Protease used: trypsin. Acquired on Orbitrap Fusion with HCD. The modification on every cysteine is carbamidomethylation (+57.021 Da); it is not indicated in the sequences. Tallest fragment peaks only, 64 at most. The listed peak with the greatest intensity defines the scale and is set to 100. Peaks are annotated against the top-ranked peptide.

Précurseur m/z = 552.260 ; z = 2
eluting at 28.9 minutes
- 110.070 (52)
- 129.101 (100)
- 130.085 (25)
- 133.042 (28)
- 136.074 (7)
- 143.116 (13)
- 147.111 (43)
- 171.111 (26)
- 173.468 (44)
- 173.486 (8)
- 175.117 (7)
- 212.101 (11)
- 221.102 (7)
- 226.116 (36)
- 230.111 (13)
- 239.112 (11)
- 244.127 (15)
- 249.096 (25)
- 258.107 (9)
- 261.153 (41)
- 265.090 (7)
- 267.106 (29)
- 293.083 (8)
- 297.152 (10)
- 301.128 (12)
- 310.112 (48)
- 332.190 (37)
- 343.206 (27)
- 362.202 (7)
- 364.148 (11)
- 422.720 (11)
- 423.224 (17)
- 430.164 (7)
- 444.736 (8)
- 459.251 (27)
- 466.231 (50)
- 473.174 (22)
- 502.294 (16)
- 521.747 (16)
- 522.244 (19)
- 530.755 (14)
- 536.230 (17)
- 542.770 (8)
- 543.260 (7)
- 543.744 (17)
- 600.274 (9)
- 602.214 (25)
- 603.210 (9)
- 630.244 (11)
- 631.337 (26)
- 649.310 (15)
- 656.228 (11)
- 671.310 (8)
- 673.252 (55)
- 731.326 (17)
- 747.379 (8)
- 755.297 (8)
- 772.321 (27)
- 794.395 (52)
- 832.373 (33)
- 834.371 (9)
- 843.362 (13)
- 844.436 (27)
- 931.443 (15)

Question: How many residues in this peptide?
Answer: Length: 9 residues.

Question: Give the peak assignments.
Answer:
- 147.111: y1 +K
- 261.153: y2 +N
- 332.190: y3 +A
- 502.294: y5 +AV
- 631.337: y6 +E
- 794.395: y7 +Y
- 466.231: y8^2 +H
- 310.112: b2 +[Carbamyl]-EH
- 473.174: b3 +Y
- 602.214: b4 +E
- 673.252: b5 +A
- 772.321: b6 +V
- 843.362: b7 +A
- 129.101: y1-H2O
- 130.085: y1-NH3
- 244.127: y2-NH3
- 543.744: precursor-NH3^2
- 143.116: internal AV-CO
- 171.111: internal AV
- 301.128: internal HY
- 364.148: internal YEA
- 110.070: imm H
- 136.074: imm Y

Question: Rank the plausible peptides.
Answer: [Carbamyl]-EHYEAVANK, fairly confident

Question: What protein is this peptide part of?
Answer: Type I cytoskeletal 13-like protein (ROHU_035634, A0A498NRP5), residues 636 to 644 (other genes whose proteins hold it: 1).

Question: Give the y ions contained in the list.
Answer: y1, y2, y3, y5, y6, y7 and y8.

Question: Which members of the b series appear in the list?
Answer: b2, b3, b4, b5, b6 and b7.